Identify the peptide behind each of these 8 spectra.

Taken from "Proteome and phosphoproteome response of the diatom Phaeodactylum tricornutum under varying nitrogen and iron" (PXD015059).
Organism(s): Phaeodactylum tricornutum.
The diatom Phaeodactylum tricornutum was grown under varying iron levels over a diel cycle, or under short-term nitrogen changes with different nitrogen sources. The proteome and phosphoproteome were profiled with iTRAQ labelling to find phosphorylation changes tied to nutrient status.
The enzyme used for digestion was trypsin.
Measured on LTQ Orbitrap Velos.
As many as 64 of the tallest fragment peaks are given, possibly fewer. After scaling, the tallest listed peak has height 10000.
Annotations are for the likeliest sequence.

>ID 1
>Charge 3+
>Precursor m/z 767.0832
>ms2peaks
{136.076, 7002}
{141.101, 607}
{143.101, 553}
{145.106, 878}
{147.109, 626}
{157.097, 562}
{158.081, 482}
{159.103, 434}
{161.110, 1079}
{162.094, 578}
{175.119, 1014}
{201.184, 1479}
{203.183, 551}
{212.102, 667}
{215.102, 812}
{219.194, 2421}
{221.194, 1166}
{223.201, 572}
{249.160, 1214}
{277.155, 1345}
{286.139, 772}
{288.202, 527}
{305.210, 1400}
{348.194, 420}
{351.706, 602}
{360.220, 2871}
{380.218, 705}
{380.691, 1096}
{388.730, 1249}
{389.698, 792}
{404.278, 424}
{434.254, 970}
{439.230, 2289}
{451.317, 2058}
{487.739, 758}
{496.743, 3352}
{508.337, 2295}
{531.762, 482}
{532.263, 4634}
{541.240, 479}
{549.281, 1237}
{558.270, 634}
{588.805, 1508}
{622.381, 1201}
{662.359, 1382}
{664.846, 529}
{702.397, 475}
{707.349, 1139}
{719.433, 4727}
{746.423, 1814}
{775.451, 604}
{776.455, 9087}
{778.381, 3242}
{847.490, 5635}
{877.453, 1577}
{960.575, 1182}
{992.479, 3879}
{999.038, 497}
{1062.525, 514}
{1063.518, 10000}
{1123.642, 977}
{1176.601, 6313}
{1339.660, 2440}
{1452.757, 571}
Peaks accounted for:
| m/z | ion |
|---|---|
| 451.32 | y1 |
| 508.34 | y2 |
| 622.38 | y3 |
| 719.43 | y4 |
| 360.22 | y4 2+ |
| 776.46 | y5 |
| 388.73 | y5 2+ |
| 847.49 | y6 |
| 960.58 | y7 |
| 1123.64 | y8 |
| 434.25 | b1 |
| 549.28 | b2 |
| 707.35 | b4 |
| 778.38 | b5 |
| 877.45 | b6 |
| 992.48 | b7 |
| 1063.52 | b8 |
| 1176.60 | b9 |
| 1339.66 | b10 |
| 1452.76 | b11 |
| 351.71 | y4-NH3 2+ |
| 380.22 | y5-NH3 2+ |
| 212.10 | internal PN |
| 215.10 | internal VD |
| 249.16 | internal IY-CO |
| 277.16 | internal IY |
| 286.14 | internal AVD |
| 136.08 | imm(Y) |
| 305.21 | intact tag |
Plausible peptides:
1. [iTRAQ8plex]-EDGTAVDAIYIAGPNGK[iTRAQ8plex] [0.99]
Bond coverage: 15 of 16
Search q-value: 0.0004
Residues whose order the peaks leave open: G3-T4

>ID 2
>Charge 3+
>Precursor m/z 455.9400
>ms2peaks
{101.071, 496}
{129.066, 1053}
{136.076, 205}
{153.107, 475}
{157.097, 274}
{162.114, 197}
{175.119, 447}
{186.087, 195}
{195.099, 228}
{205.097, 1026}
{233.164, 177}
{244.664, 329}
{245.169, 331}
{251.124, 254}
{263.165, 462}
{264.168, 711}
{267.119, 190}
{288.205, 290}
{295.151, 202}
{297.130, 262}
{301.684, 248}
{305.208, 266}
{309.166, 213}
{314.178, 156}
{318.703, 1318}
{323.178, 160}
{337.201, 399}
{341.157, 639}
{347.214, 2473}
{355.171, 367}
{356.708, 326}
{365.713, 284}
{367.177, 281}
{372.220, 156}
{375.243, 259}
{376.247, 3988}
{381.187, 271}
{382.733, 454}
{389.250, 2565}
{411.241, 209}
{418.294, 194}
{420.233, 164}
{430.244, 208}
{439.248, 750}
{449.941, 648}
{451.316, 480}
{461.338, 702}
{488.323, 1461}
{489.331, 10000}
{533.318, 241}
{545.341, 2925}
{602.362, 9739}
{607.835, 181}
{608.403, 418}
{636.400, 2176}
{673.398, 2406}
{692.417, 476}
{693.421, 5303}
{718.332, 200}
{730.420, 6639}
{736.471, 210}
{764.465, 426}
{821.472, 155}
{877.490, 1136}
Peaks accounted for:
| m/z | ion |
|---|---|
| 175.12 | y1 |
| 288.21 | y2 |
| 389.25 | y3 |
| 488.32 | y4 |
| 244.66 | y4 2+ |
| 545.34 | y5 |
| 602.36 | y6 |
| 301.68 | y6 2+ |
| 673.40 | y7 |
| 337.20 | y7 2+ |
| 730.42 | y8 |
| 365.71 | y8 2+ |
| 877.49 | y9 |
| 439.25 | y9 2+ |
| 376.25 | b1 |
| 489.33 | b2 |
| 636.40 | b3 |
| 693.42 | b4 |
| 764.47 | b5 |
| 821.47 | b6 |
| 372.22 | y3-NH3 |
| 264.17 | y5-H2O 2+ |
| 356.71 | y8-H2O 2+ |
| 430.24 | y9-H2O 2+ |
| 461.34 | a2 |
| 608.40 | a3 |
| 449.94 | precursor-H2O 3+ |
| 101.07 | internal GA-CO |
| 129.07 | internal GA |
| 157.10 | internal GV |
| 186.09 | internal GAG |
| 205.10 | internal FG |
Plausible peptides:
1. [iTRAQ8plex]-ALFGAGGVTLR [0.99]
Bond coverage: 10 of 10
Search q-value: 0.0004
Residues whose order the peaks leave open: none

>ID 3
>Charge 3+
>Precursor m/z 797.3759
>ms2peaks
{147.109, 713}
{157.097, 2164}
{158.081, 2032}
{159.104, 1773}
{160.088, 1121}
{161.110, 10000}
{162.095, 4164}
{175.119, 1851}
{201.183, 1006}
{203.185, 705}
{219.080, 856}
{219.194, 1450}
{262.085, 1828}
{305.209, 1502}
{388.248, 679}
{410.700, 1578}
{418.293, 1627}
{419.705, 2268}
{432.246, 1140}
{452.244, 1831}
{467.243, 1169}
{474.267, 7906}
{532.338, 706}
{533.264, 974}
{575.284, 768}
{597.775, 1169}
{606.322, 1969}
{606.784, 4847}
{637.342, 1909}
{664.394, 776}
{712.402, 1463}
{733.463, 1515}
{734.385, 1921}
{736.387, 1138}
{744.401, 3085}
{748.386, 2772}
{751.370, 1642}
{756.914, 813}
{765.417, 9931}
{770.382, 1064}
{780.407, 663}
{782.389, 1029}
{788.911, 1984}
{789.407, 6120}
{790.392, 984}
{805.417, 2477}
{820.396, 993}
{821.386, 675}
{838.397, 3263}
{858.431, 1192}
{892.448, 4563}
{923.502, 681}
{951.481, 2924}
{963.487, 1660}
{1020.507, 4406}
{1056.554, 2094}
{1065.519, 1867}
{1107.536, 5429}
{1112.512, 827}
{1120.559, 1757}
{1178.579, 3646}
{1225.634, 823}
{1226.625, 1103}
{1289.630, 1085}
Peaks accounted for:
| m/z | ion |
|---|---|
| 175.12 | y1 |
| 606.32 | y6 |
| 734.39 | y7 |
| 805.42 | y8 |
| 892.45 | y9 |
| 963.49 | y10 |
| 1020.51 | y11 |
| 1107.54 | y12 |
| 1178.58 | y13 |
| 820.40 | y17 2+ |
| 452.24 | b1 |
| 751.37 | b5 |
| 838.40 | b6 |
| 951.48 | b7 |
| 1065.52 | b8 |
| 821.39 | b6-NH3 |
Plausible peptides:
1. [iTRAQ8plex]-M[Oxidation]GGANSLNM[Oxidation]ASGASAQSTSGVR [0.90]
Bond coverage: 14 of 21
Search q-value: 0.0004
Residues whose order the peaks leave open: G2-N5, S17-V21

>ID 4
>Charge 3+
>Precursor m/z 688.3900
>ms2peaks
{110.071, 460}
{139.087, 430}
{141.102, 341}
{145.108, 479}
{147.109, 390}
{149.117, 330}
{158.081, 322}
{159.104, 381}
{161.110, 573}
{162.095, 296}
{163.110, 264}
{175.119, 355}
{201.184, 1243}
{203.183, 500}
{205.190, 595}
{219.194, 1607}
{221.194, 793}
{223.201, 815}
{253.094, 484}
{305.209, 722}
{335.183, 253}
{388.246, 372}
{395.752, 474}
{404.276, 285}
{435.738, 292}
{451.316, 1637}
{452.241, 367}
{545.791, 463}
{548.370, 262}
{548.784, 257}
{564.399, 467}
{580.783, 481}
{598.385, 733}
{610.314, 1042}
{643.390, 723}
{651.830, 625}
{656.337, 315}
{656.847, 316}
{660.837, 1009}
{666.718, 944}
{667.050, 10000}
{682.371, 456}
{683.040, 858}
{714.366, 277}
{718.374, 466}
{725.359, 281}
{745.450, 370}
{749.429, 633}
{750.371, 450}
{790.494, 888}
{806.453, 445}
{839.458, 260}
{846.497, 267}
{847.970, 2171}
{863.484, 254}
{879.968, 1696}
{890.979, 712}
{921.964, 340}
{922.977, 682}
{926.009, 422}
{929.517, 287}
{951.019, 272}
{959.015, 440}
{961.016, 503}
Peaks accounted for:
| m/z | ion |
|---|---|
| 451.32 | y1 |
| 564.40 | y2 |
| 790.49 | y4 |
| 395.75 | y4 2+ |
| 643.39 | y8 2+ |
| 749.43 | y10 2+ |
| 806.45 | y11 2+ |
| 452.24 | b1 |
| 580.78 | b7 2+ |
| 750.37 | b10 2+ |
| 714.37 | b4-CH4SO |
| 667.05 | precursor-CH4SO 3+ |
| 682.37 | precursor-H2O 3+ |
| 305.21 | intact tag |
Plausible peptides:
1. [iTRAQ8plex]-M[Oxidation]NPDRPELPELK[iTRAQ8plex] [0.99]
Bond coverage: 7 of 11
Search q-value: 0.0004
Residues whose order the peaks leave open: P3-D4, R5-E7, P9-E10

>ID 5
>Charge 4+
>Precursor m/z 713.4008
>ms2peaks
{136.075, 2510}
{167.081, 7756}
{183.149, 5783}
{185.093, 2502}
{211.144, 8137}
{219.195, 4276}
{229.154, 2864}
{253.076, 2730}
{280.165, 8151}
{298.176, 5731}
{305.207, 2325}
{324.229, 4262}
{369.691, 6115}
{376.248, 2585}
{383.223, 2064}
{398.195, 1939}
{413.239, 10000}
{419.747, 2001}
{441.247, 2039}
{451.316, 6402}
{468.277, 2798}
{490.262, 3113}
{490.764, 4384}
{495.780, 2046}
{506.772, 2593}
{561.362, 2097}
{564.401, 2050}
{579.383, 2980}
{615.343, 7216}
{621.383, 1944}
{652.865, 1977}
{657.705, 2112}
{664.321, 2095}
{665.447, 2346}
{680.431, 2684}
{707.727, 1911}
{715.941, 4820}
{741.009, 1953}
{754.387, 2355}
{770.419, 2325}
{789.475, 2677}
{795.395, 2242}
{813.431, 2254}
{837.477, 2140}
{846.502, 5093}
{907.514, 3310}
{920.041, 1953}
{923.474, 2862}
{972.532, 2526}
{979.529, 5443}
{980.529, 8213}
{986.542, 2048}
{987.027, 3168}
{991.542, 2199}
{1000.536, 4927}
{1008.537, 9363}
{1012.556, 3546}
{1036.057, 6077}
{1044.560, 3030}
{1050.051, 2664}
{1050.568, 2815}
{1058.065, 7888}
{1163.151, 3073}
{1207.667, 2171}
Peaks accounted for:
| m/z | ion |
|---|---|
| 451.32 | y1 |
| 564.40 | y2 |
| 665.45 | y3 |
| 680.43 | y6 2+ |
| 715.94 | y7 2+ |
| 789.48 | y8 2+ |
| 846.50 | y9 2+ |
| 920.04 | y10 2+ |
| 468.28 | b1 |
| 615.34 | b2 |
| 813.43 | b4 |
| 1012.56 | b6 |
| 1036.06 | b12 2+ |
| 324.23 | y3-H2O 2+ |
| 136.08 | imm(Y) |
Plausible peptides:
1. [iTRAQ8plex]-YFPTQAFNFAFK[iTRAQ8plex]DTIK[iTRAQ8plex] [0.99]
Bond coverage: 12 of 15
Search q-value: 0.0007
Residues whose order the peaks leave open: P3-T4, Q5-A6, F11-K12

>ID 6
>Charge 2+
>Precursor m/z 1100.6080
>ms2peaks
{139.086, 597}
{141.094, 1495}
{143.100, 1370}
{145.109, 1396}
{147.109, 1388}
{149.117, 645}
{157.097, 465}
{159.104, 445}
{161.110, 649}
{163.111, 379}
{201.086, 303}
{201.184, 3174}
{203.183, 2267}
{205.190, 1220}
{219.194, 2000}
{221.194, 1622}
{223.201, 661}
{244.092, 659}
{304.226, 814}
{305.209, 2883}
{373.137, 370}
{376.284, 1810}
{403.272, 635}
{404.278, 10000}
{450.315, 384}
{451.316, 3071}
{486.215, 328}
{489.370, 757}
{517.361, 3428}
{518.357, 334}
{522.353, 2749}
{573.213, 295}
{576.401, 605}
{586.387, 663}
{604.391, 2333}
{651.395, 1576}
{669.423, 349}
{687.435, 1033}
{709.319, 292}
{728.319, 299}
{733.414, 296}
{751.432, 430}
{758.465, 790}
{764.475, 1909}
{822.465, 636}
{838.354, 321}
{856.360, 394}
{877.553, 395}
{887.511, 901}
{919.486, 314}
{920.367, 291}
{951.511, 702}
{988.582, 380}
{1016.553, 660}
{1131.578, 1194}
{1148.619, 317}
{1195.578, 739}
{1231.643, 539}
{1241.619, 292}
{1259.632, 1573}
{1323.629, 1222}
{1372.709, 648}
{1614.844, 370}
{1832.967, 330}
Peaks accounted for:
| m/z | ion |
|---|---|
| 451.32 | y1 |
| 522.35 | y2 |
| 651.40 | y3 |
| 764.48 | y4 |
| 877.55 | y5 |
| 404.28 | b1 |
| 517.36 | b2 |
| 604.39 | b3 |
| 751.43 | b4 |
| 822.47 | b5 |
| 951.51 | b6 |
| 1195.58 | b8 |
| 1323.63 | b9 |
| 988.58 | y6-NH3 |
| 586.39 | b3-H2O |
| 687.44 | b4-CH4SO |
| 733.41 | b4-H2O |
| 758.47 | b5-CH4SO |
| 887.51 | b6-CH4SO |
| 1016.55 | b7-CH4SO |
| 1131.58 | b8-CH4SO |
| 1259.63 | b9-CH4SO |
| 1614.84 | b12-CH4SO |
| 376.28 | a1 |
| 489.37 | a2 |
| 576.40 | a3 |
| 201.09 | internal AE |
| 244.09 | internal DQ |
| 486.22 | internal EDQI |
| 305.21 | intact tag |
Plausible peptides:
1. [iTRAQ8plex]-VLSM[Oxidation]AEEDQILEAK[iTRAQ8plex] [0.99]
Bond coverage: 12 of 13
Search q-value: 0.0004
Residues whose order the peaks leave open: E7-D8

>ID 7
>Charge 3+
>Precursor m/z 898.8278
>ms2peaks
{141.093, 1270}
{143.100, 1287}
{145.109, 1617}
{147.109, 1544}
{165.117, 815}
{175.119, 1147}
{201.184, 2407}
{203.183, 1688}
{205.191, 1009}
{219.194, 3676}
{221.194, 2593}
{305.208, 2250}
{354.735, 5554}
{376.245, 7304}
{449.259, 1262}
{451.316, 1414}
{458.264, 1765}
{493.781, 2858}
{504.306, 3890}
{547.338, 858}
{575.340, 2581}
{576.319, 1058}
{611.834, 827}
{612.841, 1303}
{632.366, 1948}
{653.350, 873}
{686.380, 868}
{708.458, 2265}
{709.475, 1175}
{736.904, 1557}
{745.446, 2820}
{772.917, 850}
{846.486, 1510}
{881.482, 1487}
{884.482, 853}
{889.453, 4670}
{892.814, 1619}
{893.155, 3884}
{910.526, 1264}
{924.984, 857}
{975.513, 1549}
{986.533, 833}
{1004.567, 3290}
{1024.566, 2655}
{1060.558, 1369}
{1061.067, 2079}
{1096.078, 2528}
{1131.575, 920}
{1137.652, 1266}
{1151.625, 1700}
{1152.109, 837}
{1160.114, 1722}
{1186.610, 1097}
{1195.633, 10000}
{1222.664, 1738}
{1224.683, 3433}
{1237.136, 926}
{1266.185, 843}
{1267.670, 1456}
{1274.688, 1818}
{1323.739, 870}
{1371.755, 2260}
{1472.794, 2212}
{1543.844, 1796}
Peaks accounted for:
| m/z | ion |
|---|---|
| 451.32 | y1 |
| 708.46 | y3 |
| 354.74 | y3 2+ |
| 910.53 | y5 |
| 1024.57 | y6 |
| 1137.65 | y7 |
| 1224.68 | y8 |
| 612.84 | y8 2+ |
| 1371.76 | y9 |
| 686.38 | y9 2+ |
| 1472.79 | y10 |
| 736.90 | y10 2+ |
| 1543.84 | y11 |
| 881.48 | y13 2+ |
| 924.98 | y14 2+ |
| 975.51 | y15 2+ |
| 1060.56 | y17 2+ |
| 1096.08 | y18 2+ |
| 1160.11 | y19 2+ |
| 376.25 | b1 |
| 504.31 | b2 |
| 575.34 | b3 |
| 632.37 | b4 |
| 745.45 | b5 |
| 846.49 | b6 |
| 1004.57 | b8 |
| 1151.63 | b9 |
| 1222.66 | b10 |
| 1323.74 | b11 |
| 892.81 | precursor-H2O 3+ |
| 893.16 | precursor-NH3 3+ |
| 1061.07 | y17 2+ isotope |
Plausible peptides:
1. [iTRAQ8plex]-AQAGLTSAFATFSLNSDTRK[iTRAQ8plex] [0.99]
Bond coverage: 17 of 19
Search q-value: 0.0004
Residues whose order the peaks leave open: S16-D17, T18-R19

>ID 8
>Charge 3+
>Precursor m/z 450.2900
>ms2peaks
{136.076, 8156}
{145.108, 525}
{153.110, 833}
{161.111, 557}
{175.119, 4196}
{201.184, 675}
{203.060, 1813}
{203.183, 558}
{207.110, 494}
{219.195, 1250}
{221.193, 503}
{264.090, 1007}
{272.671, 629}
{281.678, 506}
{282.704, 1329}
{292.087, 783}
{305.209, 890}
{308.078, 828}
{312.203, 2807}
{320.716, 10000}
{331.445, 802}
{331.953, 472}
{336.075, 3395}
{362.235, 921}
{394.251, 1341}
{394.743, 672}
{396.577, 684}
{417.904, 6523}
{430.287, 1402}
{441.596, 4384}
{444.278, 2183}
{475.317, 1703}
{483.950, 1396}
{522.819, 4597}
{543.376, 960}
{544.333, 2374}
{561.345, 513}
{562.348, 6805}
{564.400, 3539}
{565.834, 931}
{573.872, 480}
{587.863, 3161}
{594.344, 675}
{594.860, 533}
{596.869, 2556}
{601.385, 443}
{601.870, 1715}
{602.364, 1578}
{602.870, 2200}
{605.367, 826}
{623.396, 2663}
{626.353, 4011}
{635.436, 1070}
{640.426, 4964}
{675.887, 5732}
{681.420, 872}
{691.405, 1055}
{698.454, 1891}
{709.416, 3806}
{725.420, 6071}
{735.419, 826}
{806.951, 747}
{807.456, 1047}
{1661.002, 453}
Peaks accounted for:
| m/z | ion |
|---|---|
| 175.12 | y1 |
| 430.29 | y3 |
| 543.38 | y4 |
| 640.43 | y5 |
| 320.72 | y5 2+ |
| 394.25 | y6 2+ |
| 362.24 | b1 |
| 475.32 | b2 |
| 562.35 | b3 |
| 709.42 | b4 |
| 587.86 | b8 2+ |
| 623.40 | y5-NH3 |
| 312.20 | y5-NH3 2+ |
| 544.33 | b3-H2O |
| 691.41 | b4-H2O |
| 681.42 | a4 |
| 444.28 | precursor-H2O 3+ |
Plausible peptides:
1. [iTRAQ8plex]-GLSFPIVRR [0.90]
Bond coverage: 7 of 8
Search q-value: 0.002
Residues whose order the peaks leave open: V7-R8